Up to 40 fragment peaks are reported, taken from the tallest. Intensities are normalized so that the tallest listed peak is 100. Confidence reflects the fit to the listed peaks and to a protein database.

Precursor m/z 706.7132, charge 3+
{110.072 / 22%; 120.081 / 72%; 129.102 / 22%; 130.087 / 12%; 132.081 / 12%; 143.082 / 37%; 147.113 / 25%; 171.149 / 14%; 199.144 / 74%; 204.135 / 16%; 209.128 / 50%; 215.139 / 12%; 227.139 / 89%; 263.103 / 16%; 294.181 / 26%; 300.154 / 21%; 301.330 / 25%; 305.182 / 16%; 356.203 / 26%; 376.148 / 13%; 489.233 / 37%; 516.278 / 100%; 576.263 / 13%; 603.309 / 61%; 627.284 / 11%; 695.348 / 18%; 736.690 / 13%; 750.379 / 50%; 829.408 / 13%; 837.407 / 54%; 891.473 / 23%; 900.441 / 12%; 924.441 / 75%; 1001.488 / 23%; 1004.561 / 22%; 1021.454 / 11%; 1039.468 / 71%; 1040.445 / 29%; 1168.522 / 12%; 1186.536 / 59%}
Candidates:
1) AFHPIEPVLITASEDHTLK | 90%
Modifications: none | Precursor mass error: +1.0 ppm | Share of listed intensity explained: 20% | Cleavages seen: 7 of 18 | Source protein: Striatin (Strn, O55106) | Residues: 470-488 | Organism: Mus musculus | Precursor neutral mass: 2117.118 Da | Residues the ladder does not order: A1-E6, P7-V8, S13-L18
Marked peaks:
110.072  H immonium
120.081  F immonium
129.102  y1-18
130.087  y1-17
147.113  y1
695.348  b6
829.408  y7
891.473  b8
900.441  y8
1001.488  y9
1004.561  b9

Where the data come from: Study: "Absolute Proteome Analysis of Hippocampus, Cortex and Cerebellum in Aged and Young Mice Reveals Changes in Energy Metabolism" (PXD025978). The specimen is from Mus musculus. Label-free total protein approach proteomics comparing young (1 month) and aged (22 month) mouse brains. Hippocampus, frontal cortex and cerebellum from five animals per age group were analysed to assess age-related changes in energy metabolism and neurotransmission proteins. Conditions of this sample: strain: C57BL/10J; extract: SDS lysate, MED FASP LysC and trypsin digest. Proteins were subjected to digestion with trypsin. Fragmentation: HCD; instrument: Q Exactive HF.